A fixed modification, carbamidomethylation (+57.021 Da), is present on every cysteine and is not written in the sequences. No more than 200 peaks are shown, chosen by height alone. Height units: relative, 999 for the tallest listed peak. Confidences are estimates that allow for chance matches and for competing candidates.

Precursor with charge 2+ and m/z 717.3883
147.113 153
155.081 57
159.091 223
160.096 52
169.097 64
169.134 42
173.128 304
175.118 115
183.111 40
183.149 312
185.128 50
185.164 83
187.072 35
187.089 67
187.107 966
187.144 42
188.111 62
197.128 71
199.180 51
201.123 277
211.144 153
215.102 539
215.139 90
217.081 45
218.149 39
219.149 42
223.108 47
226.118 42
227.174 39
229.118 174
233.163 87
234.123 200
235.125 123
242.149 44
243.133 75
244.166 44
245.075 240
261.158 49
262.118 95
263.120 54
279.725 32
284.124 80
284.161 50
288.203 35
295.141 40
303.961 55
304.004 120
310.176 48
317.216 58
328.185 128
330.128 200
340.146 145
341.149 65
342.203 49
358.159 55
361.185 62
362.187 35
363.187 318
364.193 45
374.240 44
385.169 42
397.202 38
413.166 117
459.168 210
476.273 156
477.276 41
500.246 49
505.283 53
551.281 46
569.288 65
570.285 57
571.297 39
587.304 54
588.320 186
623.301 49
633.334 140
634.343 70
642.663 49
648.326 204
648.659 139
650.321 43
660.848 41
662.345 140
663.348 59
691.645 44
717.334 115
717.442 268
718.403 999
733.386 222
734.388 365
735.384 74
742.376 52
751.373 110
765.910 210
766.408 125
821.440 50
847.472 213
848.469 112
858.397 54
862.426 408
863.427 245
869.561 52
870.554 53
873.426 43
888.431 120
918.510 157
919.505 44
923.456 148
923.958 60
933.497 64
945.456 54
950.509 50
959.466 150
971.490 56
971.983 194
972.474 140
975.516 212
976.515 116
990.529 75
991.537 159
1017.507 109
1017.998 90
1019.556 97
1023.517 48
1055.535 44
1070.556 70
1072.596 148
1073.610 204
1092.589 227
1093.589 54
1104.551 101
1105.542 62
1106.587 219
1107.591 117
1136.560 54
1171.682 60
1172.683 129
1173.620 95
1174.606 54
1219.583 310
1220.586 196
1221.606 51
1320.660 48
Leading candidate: DVLSTAITGAMGVAK
Confidence: 99%
Mods: none | Chemical formula: C61H108N16O21S | Precursor error: +1.7 ppm | Intensity explained: 23% | Backbone bonds with an ion: 12 of 14 | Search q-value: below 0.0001 | Protein match: Perilipin-4 (PLIN4, A0A3Q1LS93) | Residues: 1292-1306 | Protein's organism: Bos taurus | Neutral mass: 1432.762 Da
What each peak is:
ion	m/z
y1	147.113
a2	187.107
a2 isotope	188.111
y2-NH3	201.123
b2	215.102
y2	218.149
b3-H2O	310.176
y3	317.216
b3	328.185
y4	374.240
y5	505.283
b6-H2O	569.288
b6	587.304
y7	633.334
y7 isotope	634.343
y8	734.388
y9	847.472
y9 isotope	848.469
y10	918.510
y11	1019.556
y12	1106.587
y12 isotope	1107.591
Likely also present: DVDEIEAWISEK, charge 2, m/z 717.34; its peaks: b3 330.128, y3 363.187, y4 476.273, y6 733.386, y7 862.426, y8 975.516, y9 1104.551, y10 1219.583

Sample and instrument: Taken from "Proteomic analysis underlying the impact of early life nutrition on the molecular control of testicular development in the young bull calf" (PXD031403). The sample under study is from Bos taurus. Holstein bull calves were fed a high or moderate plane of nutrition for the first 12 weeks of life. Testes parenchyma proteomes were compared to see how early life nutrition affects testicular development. Conditions of this sample: material: testes parenchyma. Protein cleavage by trypsin. Instrument used: Q Exactive. Fragmentation used: HCD.